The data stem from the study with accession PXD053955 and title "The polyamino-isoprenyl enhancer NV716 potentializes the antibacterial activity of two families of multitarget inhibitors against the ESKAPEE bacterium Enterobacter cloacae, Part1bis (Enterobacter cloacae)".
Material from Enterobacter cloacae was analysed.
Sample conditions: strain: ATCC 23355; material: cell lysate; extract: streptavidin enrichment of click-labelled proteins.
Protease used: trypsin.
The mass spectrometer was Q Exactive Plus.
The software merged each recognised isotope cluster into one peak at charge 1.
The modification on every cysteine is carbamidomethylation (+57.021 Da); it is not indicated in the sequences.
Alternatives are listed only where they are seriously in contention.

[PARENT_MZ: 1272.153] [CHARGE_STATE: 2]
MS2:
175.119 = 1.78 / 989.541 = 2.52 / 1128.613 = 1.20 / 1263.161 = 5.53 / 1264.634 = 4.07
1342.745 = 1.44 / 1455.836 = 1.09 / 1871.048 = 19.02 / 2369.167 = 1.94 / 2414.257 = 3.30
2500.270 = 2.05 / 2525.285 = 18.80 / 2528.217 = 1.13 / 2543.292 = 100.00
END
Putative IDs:
1. EQWNDANNVLTLRPGVVIGYER (prob. 30%)
2. EQWNDANNVLTIRPGVVIGYER (prob. 30%)
The sequence fits with Ile and with Leu.
Measured neutral mass: 2542.291 Da
Assignments for the first candidate: 2543.29 [precursor+]; 1871.05 [y17+]; 2414.26 [y21+]; 989.54 [y9+]; 175.12 [y1+]; 1342.75 [y12-NH3+]; 1128.61 [y10-NH3+]; 1455.84 [y13-NH3+]